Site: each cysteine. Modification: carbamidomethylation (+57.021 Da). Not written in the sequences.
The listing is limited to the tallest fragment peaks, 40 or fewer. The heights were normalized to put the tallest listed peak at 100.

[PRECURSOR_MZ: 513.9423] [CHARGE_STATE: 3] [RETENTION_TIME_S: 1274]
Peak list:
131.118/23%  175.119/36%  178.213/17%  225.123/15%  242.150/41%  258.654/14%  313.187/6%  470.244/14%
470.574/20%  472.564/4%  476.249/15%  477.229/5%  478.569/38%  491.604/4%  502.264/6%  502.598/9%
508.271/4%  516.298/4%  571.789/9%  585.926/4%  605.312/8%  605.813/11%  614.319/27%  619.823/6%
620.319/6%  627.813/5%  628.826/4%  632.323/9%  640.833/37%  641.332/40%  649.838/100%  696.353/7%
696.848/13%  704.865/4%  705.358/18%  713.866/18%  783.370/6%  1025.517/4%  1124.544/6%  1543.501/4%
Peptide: LQAGTGRPQDANRR
Est. probability: 0.90
PTMs: none
Formula: C61H106N26O21
Precursor mass error: +1.6 ppm
Explained intensity: 61%
Bond coverage: 5 of 13
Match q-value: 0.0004
Interpreted peaks:
y1 175.119
b2-NH3 225.123
b2 242.150
y4^2+ 258.654
b3 313.187
y13^3+ 476.249
prec-NH3^3+ 508.271
y4 516.298
y11^2+ 614.319
y12-H2O^2+ 640.833
y12-H2O^2+ M+1 641.332
y12^2+ 649.838
y13-H2O^2+ 704.865
y13-NH3^2+ 705.358
y13^2+ 713.866

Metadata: Source species: Macaca mulatta. Experimental condition: material: depleted plasma; health: cortical injury of primary motor cortex; time: 14 days after injury (before second infusion). The digest was prepared with trypsin. Instrument: Orbitrap Fusion Lumos; fragmentation: HCD.